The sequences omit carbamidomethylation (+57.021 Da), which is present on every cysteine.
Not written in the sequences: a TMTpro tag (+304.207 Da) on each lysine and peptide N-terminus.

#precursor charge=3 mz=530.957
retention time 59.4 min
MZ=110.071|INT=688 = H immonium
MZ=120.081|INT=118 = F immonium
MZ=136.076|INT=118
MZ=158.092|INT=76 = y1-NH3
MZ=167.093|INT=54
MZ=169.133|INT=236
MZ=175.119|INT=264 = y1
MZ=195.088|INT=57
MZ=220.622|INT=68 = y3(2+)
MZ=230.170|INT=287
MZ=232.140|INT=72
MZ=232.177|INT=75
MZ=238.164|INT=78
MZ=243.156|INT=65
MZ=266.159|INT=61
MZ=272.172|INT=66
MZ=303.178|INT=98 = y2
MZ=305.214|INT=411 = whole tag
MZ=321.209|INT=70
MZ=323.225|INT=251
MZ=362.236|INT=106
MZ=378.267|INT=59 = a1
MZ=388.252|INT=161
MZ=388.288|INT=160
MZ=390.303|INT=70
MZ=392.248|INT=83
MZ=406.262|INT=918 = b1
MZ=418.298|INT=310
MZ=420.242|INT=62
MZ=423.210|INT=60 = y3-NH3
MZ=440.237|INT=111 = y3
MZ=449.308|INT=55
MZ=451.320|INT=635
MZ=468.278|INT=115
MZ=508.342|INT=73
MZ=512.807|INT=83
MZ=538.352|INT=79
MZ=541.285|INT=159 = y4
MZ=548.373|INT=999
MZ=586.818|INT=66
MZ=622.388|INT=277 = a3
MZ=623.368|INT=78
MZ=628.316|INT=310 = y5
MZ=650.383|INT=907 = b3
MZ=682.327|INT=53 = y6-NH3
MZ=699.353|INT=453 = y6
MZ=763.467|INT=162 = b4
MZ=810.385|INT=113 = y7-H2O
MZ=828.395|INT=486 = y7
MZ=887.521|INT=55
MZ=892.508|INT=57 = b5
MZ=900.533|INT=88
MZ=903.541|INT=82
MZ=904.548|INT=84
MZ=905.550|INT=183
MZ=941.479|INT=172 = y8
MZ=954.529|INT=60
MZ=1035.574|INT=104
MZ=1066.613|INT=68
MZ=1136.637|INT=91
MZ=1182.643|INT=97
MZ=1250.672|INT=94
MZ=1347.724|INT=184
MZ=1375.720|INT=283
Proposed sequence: TPFLEASTHQR
Conf.: very strong
Runners-up: none in contention
Chemical formula: C64[13C]7H112N18[15N]2O21 | Cleavages seen: 9 of 10 | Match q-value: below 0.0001 | Protein's organism: Mus musculus | Neutral mass: 1589.849 Da | Order not shown by the fragments: P2-F3

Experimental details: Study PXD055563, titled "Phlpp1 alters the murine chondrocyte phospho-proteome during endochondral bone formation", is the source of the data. The sample derives from Mus musculus. Sample details: material: chondrocytes; extract: total protein (unenriched); fraction: 06. The digest was prepared with trypsin. Measured on Orbitrap Fusion Lumos.